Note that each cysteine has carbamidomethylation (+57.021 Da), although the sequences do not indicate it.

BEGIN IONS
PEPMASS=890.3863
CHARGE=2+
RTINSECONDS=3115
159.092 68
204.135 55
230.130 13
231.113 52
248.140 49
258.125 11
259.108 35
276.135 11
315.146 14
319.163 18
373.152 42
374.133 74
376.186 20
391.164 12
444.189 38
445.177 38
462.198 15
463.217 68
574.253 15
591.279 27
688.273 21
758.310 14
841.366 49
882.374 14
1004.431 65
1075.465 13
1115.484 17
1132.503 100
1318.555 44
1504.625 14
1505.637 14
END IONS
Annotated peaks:
- y2, 204.14
- y3, 319.16
- y4, 376.19
- y5, 463.22
- y6, 591.28
- y8, 841.37
- y9, 1004.43
- y10, 1075.47
- y11, 1132.50
- y12, 1318.56
- y14, 1504.63
- b2, 276.14
- b3, 391.16
- b4, 462.20
- y6-17, 574.25
- y11-17, 1115.48
- b2-18, 258.13
- b2-17, 259.11
- b3-18, 373.15
- b3-17, 374.13
- b4-18, 444.19
- b4-17, 445.18
- b6-17, 688.27
- a2, 248.14
- internal-AWG, 315.15
- Imm-W, 159.09
- y14 13C, 1505.64
Leading candidate: QFDAWGAYSYQSGN(deam)GK (firm, 99%)
Modifications: deamidation on N14 | Calculated mass: 1778.7536 Da | Mass error: +2.5 ppm | Share of listed intensity explained: 91% | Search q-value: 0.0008 | Source protein: Uncharacterized protein (BruAb1_0078, Q57FT8) | Location: 30-45 | Protein's organism: Brucella abortus | Measured neutral mass: 1778.758 Da

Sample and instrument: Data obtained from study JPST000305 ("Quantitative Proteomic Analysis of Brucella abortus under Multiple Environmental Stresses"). Species sampled: Brucella abortus. Sample conditions: strain: 104-M; material: cells. Protein cleavage by trypsin. Source instrument: Q Exactive.